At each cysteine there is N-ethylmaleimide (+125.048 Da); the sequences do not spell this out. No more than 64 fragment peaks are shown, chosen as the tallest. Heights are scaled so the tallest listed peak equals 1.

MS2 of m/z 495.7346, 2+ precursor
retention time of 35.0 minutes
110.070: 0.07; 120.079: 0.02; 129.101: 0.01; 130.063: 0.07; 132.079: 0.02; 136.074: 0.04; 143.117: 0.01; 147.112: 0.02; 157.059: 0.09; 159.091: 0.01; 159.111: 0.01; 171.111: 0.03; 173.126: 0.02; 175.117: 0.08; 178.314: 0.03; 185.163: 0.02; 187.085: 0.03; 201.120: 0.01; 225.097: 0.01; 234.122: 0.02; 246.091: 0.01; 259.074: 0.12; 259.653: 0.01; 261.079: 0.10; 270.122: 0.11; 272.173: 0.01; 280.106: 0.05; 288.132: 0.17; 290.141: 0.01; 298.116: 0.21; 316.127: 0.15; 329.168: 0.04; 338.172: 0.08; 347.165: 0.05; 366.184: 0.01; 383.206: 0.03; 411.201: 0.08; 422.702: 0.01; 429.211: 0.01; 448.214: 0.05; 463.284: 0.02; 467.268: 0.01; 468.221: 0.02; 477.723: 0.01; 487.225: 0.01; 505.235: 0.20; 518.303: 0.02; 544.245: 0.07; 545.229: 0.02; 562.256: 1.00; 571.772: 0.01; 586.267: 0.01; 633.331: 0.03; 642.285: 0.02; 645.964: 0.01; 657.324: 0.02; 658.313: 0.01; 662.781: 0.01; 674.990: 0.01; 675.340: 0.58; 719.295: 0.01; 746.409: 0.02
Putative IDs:
- EWLGGTGDR, 0.99
Precursor error: -2.0 ppm; Explained intensity: 72%; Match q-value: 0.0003
Peak labels:
| m/z | ion |
|---|---|
| 143.117 | internal-LG-CO |
| 159.091 | W immonium |
| 171.111 | internal-LG |
| 175.117 | y1 |
| 288.132 | a2 |
| 290.141 | y2 |
| 298.116 | b2-H2O |
| 316.127 | b2 |
| 329.168 | y7-H2O++ |
| 338.172 | y7++ |
| 347.165 | y3 |
| 411.201 | b3-H2O |
| 422.702 | y8-NH3++ |
| 429.211 | b3 |
| 448.214 | y4 |
| 468.221 | b4-H2O |
| 487.225 | precursor-NH3++ |
| 505.235 | y5 |
| 544.245 | y6-H2O |
| 545.229 | y6-NH3 |
| 562.256 | y6 |
| 657.324 | y7-H2O |
| 658.313 | y7-NH3 |
| 675.340 | y7 |

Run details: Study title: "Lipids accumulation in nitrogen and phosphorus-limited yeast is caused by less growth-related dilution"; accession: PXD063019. Species in the dataset: Yarrowia lipolytica and Rhodotorula toruloides. Sample conditions: strain: IFO0880; material: cells; method: label-free data-dependent acquisition, Orbitrap Fusion Lumos. The protein sample was treated with trypsin for digestion. Fragmented using HCD.